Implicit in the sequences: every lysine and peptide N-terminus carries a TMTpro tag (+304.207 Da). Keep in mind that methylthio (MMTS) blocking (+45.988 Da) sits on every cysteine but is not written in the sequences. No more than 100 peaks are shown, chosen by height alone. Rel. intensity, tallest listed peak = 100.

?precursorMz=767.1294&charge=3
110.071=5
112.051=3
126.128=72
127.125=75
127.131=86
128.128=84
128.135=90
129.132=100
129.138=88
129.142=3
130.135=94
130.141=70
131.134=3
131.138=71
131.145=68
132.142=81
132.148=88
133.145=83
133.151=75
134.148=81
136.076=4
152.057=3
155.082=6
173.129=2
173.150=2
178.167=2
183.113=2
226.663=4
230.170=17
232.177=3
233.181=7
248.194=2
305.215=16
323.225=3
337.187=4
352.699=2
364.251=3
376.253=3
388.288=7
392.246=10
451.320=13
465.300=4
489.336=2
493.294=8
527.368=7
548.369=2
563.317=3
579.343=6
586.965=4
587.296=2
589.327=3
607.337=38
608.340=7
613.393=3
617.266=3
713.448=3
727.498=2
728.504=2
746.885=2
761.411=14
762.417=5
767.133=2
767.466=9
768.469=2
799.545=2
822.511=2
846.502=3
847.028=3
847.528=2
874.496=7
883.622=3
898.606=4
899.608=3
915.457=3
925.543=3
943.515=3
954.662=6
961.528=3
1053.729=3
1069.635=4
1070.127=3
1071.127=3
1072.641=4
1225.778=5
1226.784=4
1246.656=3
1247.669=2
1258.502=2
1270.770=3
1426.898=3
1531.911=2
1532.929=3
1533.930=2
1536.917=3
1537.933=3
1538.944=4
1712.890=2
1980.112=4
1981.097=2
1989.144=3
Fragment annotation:
tag reporter: 126.128
tag reporter: 127.125
tag reporter: 127.131
tag reporter: 128.128
tag reporter: 128.135
tag reporter: 129.132
tag reporter: 129.138
tag reporter: 129.142
tag reporter: 130.135
tag reporter: 130.141
tag reporter: 131.134
tag reporter: 131.138
tag reporter: 131.145
tag reporter: 132.142
tag reporter: 132.148
tag reporter: 133.145
tag reporter: 133.151
tag reporter: 134.148
int. PG: 155.082
tag ion: 305.215
a1: 364.251
b1: 392.246
y1: 451.320
a2: 465.300
b2: 493.294
y4++: 527.368
a3: 579.343
b3-H2O: 589.327
b3: 607.337
b3 iso1: 608.340
y6++: 613.393
y8++: 713.448
b5: 761.411
b5 iso1: 762.417
precursor+++: 767.133
a6: 846.502
y11++: 847.028
y11++ iso1: 847.528
b6: 874.496
y2: 883.622
b7-H2O: 943.515
y3: 954.662
b7: 961.528
y4: 1053.729
y6: 1225.778
y6 iso1: 1226.784
b10: 1246.656
b10 iso1: 1247.669
Putative peptide: STNPGISIGDVAKK [high]
Elemental formula: C83[13C]21H178N20[15N]6O30; Theoretical neutral mass: 2298.3729 Da; Mass error: -2.8 ppm; Backbone bonds with an ion: 11 of 13; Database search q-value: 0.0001; Species: Homo sapiens; Observed mass: 2298.366 Da; Order not shown by the fragments: P4-G5, G9-D10

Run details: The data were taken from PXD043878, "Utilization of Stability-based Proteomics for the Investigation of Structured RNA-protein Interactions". Sample organism: Homo sapiens. Recorded for this sample: strain: LNCaP; material: nuclear lysate. The proteins underwent trypsin digestion. Fragment spectra were generated by HCD and measured on Orbitrap Exploris 480.